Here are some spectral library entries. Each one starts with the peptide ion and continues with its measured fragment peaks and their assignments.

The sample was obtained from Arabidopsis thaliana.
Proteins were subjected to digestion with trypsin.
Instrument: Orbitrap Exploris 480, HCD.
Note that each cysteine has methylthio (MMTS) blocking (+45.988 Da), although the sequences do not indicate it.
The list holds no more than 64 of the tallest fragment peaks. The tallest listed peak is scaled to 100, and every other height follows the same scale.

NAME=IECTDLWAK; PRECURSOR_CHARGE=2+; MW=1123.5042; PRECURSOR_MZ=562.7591
m/z	相対強度	帰属
124.861	11
159.092	11	imm(W)
166.635	11
172.365	9
176.335	8
194.182	9
215.140	100	a2
218.150	15	y2
227.287	43
227.303	82
243.135	40	b2
300.173	10	int. LW
366.080	34	int. CTD
389.916	11
390.233	9
404.231	41	y3
425.618	9
429.974	11
479.166	19	int. CTDL
517.316	17	y4
580.214	11
733.394	17	y6
836.865	12
882.387	44	y7
1011.431	30	y8
1036.908	9
END
P(correct): 99%

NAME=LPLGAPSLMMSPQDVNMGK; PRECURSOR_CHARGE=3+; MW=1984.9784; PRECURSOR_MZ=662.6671
m/z	相対強度	帰属
120.081	7
129.103	12	y1-H2O
136.076	4
147.113	8	y1
157.098	6	int. PS-CO
173.129	6
183.150	13	a2
185.093	8	int. PS
191.085	4	int. MS-CO
198.125	6	int. PQ-CO
204.135	20	y2
211.145	13	b2
219.081	8	int. MS
226.120	14	int. PQ
227.291	26
227.307	8
235.094	5
268.167	9	int. PLG
276.168	4
280.167	8	int. PSL-H2O
298.177	7	int. PSL
311.210	7
313.151	4	int. SPQ
329.148	5	int. DVN
335.176	11	y3
339.204	22	int. PLGA
341.147	21	int. PQD
424.293	5	a5
429.220	7	int. PSLM
436.205	12	y8-NH3++
440.216	5	int. PQDV
444.717	69	y8++
449.219	24	y4
452.289	25	b5
488.232	10	y9++
499.250	4
524.292	6
527.248	5
542.306	4
548.286	16	y5
554.260	10	int. PQDVN
571.218	4
608.377	5	a7
609.302	5
618.363	16	b7-H2O
636.374	26	b7
685.297	7	int. PQDVNM
721.464	10	a8
731.451	15	b8-H2O
749.457	61	b8
758.851	6	y14-H2O++
767.417	15
774.348	16	y7-NH3
791.372	26	y7
852.507	5	a9
853.396	5
871.400	8	y8-NH3
880.499	50	b9
887.956	7
888.427	100	y8
975.458	31	y9
1011.540	9	b10
1088.488	8	y10-H2O
1106.503	19	y10
END
P(correct): 98%

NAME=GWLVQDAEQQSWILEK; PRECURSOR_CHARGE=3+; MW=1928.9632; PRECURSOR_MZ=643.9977
m/z	相対強度	帰属
120.081	11
129.103	12	y1-H2O
130.066	7	y2-NH3++
130.087	15	y1-NH3
132.081	26
136.076	8
147.113	15	y1
159.092	20	imm(W)
183.096	4
185.166	13	int. LV-CO
187.071	7	int. DA
187.087	26
199.087	7
201.088	7	int. AE
201.124	5
213.160	7	int. LV
216.101	8
216.114	36	a2
227.286	17
227.302	37
228.136	12	int. VQ
240.100	11	int. EQ-H2O
240.136	9
243.136	6	int. LE
244.094	9	int. QD
244.109	100	b2
257.125	5	int. QQ
258.109	6	int. EQ
258.146	17	y2-H2O
274.119	10	int. SW
276.157	17	y2
298.104	6
357.194	42	b3
387.204	7	int. SWI
389.239	26	y3
398.084	5
444.173	6	int. QDAE
456.258	8	b4
502.325	15	y4
507.273	9	y8-H2O++
572.236	5
584.314	5	b5
656.324	5
665.670	4
688.407	15	y5
728.861	6	y12-H2O++
729.357	7	y12-NH3++
735.383	5
775.438	28	y6
832.870	7
903.495	16	y7
1031.549	7	y8
1050.835	5
1160.602	8	y9
1346.657	7	y11
1347.668	10	y11 isotope
1890.833	6
END
P(correct): 99%

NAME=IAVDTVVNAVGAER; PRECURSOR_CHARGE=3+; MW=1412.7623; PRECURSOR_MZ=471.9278
m/z	相対強度	帰属
120.081	3
129.066	2	int. GA
129.102	2
141.066	2
143.118	7	int. AV-CO
157.134	12	a2
158.092	8	y1-NH3
171.114	3	int. AV
173.129	3	int. TV-CO
175.119	17	y1
185.129	19	b2
185.165	3
186.088	4	int. NA
201.124	4	int. TV
213.160	2
214.119	9	int. VN
217.082	4	int. DT
227.292	13
239.176	2
240.135	4
266.149	2	y5++
268.131	2
269.126	4
284.198	4	b3
285.157	4	int. VNA
286.140	4	int. AVD
287.135	5	y2-NH3
298.141	11	int. VDT-H2O
316.150	9	int. VDT
339.203	5
349.710	3
369.178	7
369.215	3
375.199	6	y3
387.190	4	int. AVDT
397.181	2
397.210	3
399.226	4	b4
401.205	5
415.194	6	y4-NH3
415.224	2
432.221	100	y4
468.246	7
482.261	9	b5-H2O
486.257	5
500.272	11	b5
531.289	46	y5
571.346	4	a6
581.330	10	b6-H2O
585.325	2
599.341	15	b6
602.327	24	y6
612.310	4
657.357	3
680.401	3	b7-H2O
698.407	3	b7
699.353	5
716.370	40	y7
727.337	3
798.416	2	y8-NH3
812.455	3	b8
815.442	11	y8
883.491	3	b9
1400.333	2
END
P(correct): 99%

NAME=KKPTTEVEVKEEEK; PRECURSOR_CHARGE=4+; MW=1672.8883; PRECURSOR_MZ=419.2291
m/z	相対強度	帰属
129.103	100	b2++
130.087	21	y1-NH3
147.113	22	y1
173.093	4
175.119	6
183.113	13
195.114	6
196.637	5
201.124	24	int. EV-CO
203.103	9	y3++
205.642	7
210.635	10
211.109	5	int. EV-H2O
227.301	6
228.172	4	int. VK
229.119	15	int. EV
231.099	12	int. TE
238.648	5
239.146	6
240.135	7
240.171	7	b2-NH3
241.083	4
247.161	7
252.153	11
256.167	10
258.146	19	y2-H2O
261.157	5
276.157	15	y2
304.163	7
316.674	5
320.688	4
331.672	9	y5++
334.686	7	b6-NH3++
366.210	5
381.208	19	y6++
387.188	13	y3-H2O
399.465	5
399.716	4
405.198	6	y3
405.969	10
406.221	10
410.472	12
410.723	6
414.974	25	p-NH3++++
415.226	11	p-NH3++++ isotope
429.201	5	int. PTTE
436.723	22	y7-H2O++
445.729	7	y7++
495.263	21	y8++
516.232	14	y4-H2O
533.248	7
534.243	33	y4
550.779	15	y9-H2O++
559.784	9	y9++
610.311	6	y10++
615.300	4
637.260	7
662.338	29	y5
668.363	6	b6-NH3
685.389	5	b6
709.359	4	y12++
761.407	18	y6
890.448	18	y7
989.523	4	y8
END
P(correct): 99%

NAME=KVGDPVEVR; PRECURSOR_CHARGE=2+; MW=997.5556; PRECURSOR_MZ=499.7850
m/z	相対強度	帰属
129.103	80	int. VG-CO
130.087	2
136.076	2
141.103	2
147.113	5
157.098	1	int. VG
158.093	2	y1-NH3
169.098	1
169.134	6	int. PV-CO
175.120	9	y1
183.150	12
197.129	5	int. PV
199.109	2
200.176	3	a2
210.161	4	b2-H2O
211.145	3	b2-NH3
227.288	2
227.303	3
228.171	5	b2
235.084	1
258.146	2
272.125	2	int. VGD
274.188	20	y2
285.193	1	b3
288.204	2
300.181	2	y5++
326.172	2	int. PVE
354.213	1
369.262	2
382.208	1	b4-H2O
383.194	5	b4-NH3
386.203	1	y7++
400.220	16	b4
403.230	2	y3
450.252	4
471.305	14
472.308	20
482.270	1
491.272	5	p-NH3++
547.284	2
577.270	2
582.328	4	y5-NH3
597.290	1
599.353	100	y5
703.377	6
714.385	4	y6
725.386	4	b7
754.375	1	y7-NH3
771.401	55	y7
802.443	3
870.470	36	y8
880.452	4
901.468	1
END
P(correct): 99%